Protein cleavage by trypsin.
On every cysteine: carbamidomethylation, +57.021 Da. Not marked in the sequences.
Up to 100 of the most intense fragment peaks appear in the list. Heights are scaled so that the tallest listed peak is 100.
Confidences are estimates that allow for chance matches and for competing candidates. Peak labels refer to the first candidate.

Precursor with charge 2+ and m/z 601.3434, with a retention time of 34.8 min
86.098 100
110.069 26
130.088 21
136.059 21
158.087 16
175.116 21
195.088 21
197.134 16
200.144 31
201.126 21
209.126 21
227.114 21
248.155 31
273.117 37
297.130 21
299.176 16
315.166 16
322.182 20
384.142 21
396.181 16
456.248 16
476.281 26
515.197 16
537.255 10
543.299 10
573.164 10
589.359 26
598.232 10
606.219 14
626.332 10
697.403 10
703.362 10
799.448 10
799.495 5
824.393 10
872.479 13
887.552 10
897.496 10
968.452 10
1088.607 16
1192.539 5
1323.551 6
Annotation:
248.155	y2
476.281	y4
589.359	y5
887.552	y8
1088.607	y10
201.126	b2
315.166	b3
130.088	y1-NH3
799.448	y7-NH3
824.393	b8-NH3
273.117	int(SNA)
299.176	int(AQV)
456.248	int(QVID)
86.098	Imm-L/I
ID: LSNAQVIDITK
Confidence in the match: confident
PTMs: none
Chemical formula: C52H92N14O18
Theoretical neutral mass: 1200.6714 Da
Explained intensity: 46%
Bonds covered: 6 of 10
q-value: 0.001
Precursor neutral mass: 1200.672 Da